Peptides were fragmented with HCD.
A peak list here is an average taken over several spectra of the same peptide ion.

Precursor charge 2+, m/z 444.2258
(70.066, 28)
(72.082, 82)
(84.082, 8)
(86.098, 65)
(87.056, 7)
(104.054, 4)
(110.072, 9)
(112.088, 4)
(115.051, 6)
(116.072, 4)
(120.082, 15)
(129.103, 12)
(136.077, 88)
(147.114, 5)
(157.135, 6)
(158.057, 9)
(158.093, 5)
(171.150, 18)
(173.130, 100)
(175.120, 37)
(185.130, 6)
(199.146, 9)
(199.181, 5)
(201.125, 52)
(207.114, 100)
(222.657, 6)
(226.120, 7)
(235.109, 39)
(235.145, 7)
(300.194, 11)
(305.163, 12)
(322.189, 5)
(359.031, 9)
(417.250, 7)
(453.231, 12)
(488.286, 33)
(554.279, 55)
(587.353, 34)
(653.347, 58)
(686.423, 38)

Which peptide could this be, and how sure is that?
#1 AYVTMFR (confidence 99%)

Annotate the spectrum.
VT-CO internal	173.130
a2	207.114
imm(Y)	136.077
imm(V)	72.082
y5	653.347
y4	554.279
VT internal	201.125
b2	235.109
y1	175.120
imm(F)	120.082
y2-NH3	305.163
y3	453.231
y2	322.189
y1-NH3	158.093
imm(M)	104.054
imm(R-NH3)	112.088

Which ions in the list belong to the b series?
b2.

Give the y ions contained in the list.
y1, y2, y3, y4 and y5.